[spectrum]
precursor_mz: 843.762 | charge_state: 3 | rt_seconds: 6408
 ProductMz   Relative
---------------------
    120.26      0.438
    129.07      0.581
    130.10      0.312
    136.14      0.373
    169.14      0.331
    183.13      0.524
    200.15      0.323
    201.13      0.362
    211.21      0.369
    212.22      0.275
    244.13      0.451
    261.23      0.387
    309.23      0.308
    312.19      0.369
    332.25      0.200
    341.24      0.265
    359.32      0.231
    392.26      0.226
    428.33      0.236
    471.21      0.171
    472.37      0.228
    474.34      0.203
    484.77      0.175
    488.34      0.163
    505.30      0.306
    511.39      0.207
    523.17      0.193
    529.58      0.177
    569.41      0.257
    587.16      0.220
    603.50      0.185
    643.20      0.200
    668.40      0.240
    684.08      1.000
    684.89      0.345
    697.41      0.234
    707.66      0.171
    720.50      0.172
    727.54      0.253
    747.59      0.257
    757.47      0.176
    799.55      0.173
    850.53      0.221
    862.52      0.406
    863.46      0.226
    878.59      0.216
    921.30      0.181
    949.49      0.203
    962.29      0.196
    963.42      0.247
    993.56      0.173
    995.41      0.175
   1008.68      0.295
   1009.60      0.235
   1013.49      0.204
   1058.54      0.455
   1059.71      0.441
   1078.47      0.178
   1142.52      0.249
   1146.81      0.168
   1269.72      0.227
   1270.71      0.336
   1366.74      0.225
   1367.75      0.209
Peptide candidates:
* AGFTIDLGPGFSPPNPVDIEIMNK (99%)
Formula: C115H177N27O35S | Monoisotopic mass: 2528.2621 Da | Matched intensity: 34% | Backbone bonds with an ion: 10 of 23 | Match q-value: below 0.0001 | Taxon: Mus musculus | Neutral mass: 2528.264 Da
Peak labels:
261.23: y2
392.26: y3
505.30: y4
747.59: y6
862.52: y7
1058.54: y9
1269.72: y11
1366.74: y12
684.08: y12(2+)
963.42: y18(2+)
129.07: b2
1013.49: b20(2+)
488.34: y4-NH3
757.47: b8-H2O
727.54: y13(2+) or b15-H2O(2+)
120.26: F immonium
863.46: y7 13C
1367.75: y12 13C

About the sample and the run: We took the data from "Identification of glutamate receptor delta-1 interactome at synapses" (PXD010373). The specimen is from Mus musculus. Sample details: strain: Swiss; material: brain synaptic membrane fraction; time: postnatal day 15; extract: immunoprecipitation, on-bead tryptic digest. The proteins had been digested by trypsin. These are HCD spectra acquired on Orbitrap Fusion Lumos. Fragments were measured at unit resolution, so match them within 0.5 m/z.